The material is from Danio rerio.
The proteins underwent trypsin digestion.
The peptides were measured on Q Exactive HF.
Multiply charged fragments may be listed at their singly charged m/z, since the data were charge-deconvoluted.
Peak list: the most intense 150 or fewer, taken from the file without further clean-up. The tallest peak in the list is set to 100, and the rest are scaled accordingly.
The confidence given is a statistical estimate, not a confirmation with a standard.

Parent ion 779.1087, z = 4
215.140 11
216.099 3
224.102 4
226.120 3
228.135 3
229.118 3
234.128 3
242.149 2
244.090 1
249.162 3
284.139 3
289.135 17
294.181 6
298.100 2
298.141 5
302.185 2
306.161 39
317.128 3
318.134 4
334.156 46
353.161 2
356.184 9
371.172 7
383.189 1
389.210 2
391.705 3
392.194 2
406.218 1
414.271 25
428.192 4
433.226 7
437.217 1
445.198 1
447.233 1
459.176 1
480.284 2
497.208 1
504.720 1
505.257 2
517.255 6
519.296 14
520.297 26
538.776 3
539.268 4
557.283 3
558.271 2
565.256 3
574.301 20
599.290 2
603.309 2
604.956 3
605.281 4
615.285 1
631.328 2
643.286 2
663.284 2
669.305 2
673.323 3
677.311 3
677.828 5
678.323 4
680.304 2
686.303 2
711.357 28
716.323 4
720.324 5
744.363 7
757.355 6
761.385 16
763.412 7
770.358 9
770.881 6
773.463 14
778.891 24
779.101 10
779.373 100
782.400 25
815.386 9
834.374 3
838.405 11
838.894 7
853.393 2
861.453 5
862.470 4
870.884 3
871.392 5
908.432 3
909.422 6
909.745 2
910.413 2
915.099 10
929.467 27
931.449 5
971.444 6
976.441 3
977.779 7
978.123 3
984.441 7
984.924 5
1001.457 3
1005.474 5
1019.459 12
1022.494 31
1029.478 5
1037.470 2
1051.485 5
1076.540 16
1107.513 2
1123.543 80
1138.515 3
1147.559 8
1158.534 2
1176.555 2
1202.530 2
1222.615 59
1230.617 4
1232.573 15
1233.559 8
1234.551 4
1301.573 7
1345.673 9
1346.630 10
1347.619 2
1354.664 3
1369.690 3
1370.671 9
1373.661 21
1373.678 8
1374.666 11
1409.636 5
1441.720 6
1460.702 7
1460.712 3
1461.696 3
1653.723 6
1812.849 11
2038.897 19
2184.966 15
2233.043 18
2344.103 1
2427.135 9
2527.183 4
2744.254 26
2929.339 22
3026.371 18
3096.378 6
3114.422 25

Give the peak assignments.
  414.271 y4
  574.301 y5 +C(cam)
  711.357 y6 +H
  356.184 y6²⁺
  782.400 y7 +A
  391.705 y7²⁺
  929.467 y8 +F
  1076.540 y9 +F
  538.776 y9²⁺
  1147.559 y10 +A
  383.189 y10³⁺
  1373.661 y12 +PE
  1460.702 y13 +S
  838.405 y15²⁺ +SQ
  1812.849 y16 +H
  604.956 y16³⁺
  2233.043 y20
  2427.135 y22 +GH
  915.099 y25³⁺ +GC(cam)V
  2929.339 y26 +W
  3026.371 y27 +P
  757.355 y27⁴⁺
  371.172 b3 +SPW
  428.192 b4 +G
  1138.515 b11
  1301.573 b12 +Y
  1653.723 b15 +HSQ
  870.884 b16²⁺ +S
  1019.459 b19²⁺ +PEA
  2184.966 b20 +F
  557.283 y5-NH3
  1176.555 y21-H2O²⁺
  353.161 b3-H2O
  910.413 b17-H2O²⁺
  298.141 PEA internal
  317.128 GC(cam)V internal
  437.217 AFFA internal
  871.392 b16²⁺+i
  1374.666 y12+i
  1461.696 y13+i

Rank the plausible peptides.
SPWGC(cam)VGHGSLYHSQSPEAFFAHC(cam)PGLK (0.99)